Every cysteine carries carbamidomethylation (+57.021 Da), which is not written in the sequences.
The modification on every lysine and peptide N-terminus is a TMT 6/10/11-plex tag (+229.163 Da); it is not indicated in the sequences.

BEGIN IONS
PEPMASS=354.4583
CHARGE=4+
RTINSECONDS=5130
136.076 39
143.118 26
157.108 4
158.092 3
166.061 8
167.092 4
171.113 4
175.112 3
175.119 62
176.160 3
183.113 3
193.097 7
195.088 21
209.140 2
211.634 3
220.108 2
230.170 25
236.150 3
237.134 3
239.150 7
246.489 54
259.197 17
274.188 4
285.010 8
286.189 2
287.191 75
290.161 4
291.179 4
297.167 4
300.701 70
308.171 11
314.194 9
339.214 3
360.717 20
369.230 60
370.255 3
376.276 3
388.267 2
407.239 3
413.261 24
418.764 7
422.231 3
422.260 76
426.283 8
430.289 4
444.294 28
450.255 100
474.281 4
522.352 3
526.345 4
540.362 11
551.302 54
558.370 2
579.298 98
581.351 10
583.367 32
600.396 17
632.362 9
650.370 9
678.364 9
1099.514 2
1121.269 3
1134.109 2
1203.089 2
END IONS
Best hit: GYEVHGIVRR
Posterior probability: 0.99
Not ruled out: none found
Mods: only the fixed ones | Monoisotopic mass: 1413.8044 Da | Precursor mass error: -0.2 ppm | Matched intensity: 86% | Bond coverage: 7 of 9 | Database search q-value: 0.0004 | Protein: GDP-mannose 4,6 dehydratase (GMDS, O60547) | Residues whose order the peaks leave open: G6-I7, V8-R9
Peak annotations:
136.08 → immonium Y
143.12 → int(GI-CO)
157.11 → y1-H2O
158.09 → y1-NH3
167.09 → int(HG-CO)
171.11 → int(GI)
175.12 → y1
195.09 → int(HG)
209.14 → int(VH-CO)
230.17 → tag ion
237.13 → int(VH)
246.49 → y6^3+
259.20 → a1
287.19 → b1
300.70 → y5^2+
308.17 → int(HGI)
314.19 → y2-NH3
360.72 → y6-NH3^2+
369.23 → y6^2+
407.24 → int(VHGI)
413.26 → y3-NH3
418.76 → y7^2+
422.26 → a2
426.28 → int(GIVR)
430.29 → y3
450.26 → b2
474.28 → y8-H2O^2+
526.35 → y4-NH3
551.30 → a3
579.30 → b3
583.37 → y5-NH3
600.40 → y5
650.37 → a4
678.36 → b4

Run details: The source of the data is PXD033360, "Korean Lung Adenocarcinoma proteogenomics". Sample organism: Homo sapiens. Conditions of this sample: material: lung tissue; clinical group: never-smoker lung adenocarcinoma without EGFR or ALK alteration; extract: tryptic peptides, high-pH reversed-phase fraction, global proteome; fraction: 16. Protease: trypsin. Fragment spectra were generated by HCD and measured on Q Exactive.